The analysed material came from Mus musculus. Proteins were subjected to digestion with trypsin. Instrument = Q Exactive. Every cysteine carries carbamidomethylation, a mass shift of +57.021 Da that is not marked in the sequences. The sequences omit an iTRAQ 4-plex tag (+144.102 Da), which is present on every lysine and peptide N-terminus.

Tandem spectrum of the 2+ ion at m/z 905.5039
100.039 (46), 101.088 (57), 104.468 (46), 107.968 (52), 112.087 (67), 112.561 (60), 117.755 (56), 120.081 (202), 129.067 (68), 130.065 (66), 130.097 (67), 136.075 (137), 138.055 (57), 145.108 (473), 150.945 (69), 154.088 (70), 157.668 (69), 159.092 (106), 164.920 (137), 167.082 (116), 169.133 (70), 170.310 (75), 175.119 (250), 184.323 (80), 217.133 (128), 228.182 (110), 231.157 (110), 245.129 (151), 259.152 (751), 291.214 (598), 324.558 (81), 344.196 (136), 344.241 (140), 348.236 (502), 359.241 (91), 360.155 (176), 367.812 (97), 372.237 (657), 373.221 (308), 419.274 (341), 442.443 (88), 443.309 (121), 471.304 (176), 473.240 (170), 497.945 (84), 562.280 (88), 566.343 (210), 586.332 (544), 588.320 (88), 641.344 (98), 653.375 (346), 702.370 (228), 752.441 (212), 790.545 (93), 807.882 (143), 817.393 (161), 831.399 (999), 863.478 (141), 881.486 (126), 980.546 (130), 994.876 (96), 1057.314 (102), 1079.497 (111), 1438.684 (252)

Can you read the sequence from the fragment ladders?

For the precursor at m/z 905.5039 in charge state 2+, the neutral mass is 1808.993 Da.

y ladder from the C-terminus, baseline water + proton = 19.018:
y1 291.214: +272.196 = K(+144.10)
y2 348.236: +57.022 = G
y3 419.274: +71.038 = A
y4 566.343: +147.069 = F
y5 653.375: +87.032 = S
y6 752.441: +99.066 = V
y7 881.486: +129.045 = E
y8 980.546: +99.060 = V
Gap from the last y ion to MH+: 829.45 = residues left unassigned

Take a proton (1.007) as the start and read the b series from the N-terminus:
b1 259.152: +258.145 = N with the terminal +144.10
b2 372.237: +113.085 = L/I
b3 471.304: +99.067 = V
b4 586.332: +115.028 = D

Given the precursor mass, the b ion at 586.332 and the y ion at 980.546 break bonds that are 244.13 apart: a gap consistent with F + P, or L/I + M

Together the steps give NLVD{244.13}VEVSFAGK, with each open stretch written as its mass. Read L as L or I.

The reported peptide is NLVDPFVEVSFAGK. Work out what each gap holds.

244.13: PF, 244.121 by calculation
Its calculated mass is 1808.992 Da, and the precursor gives 1808.993.

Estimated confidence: 0.99
Peaks accounted for: 259.15 (b1), 372.24 (b2), 291.21 (y1), 586.33 (b4), 348.24 (y2), 145.11 (whole tag), 653.38 (y5), 419.27 (y3), 752.44 (y6), 566.34 (y4), 120.08 (imm(F)), 471.30 (b3), 360.16 (int(DPF)), 473.24 (int(PFVE)), 245.13 (int(PF)), 863.48 (y7-18), 344.24 (a2), 344.20 (int(PFV)), 980.55 (y8), 217.13 (int(PF-28)), 881.49 (y7), 443.31 (a3), 231.16 (a1), 129.07 (int(AG))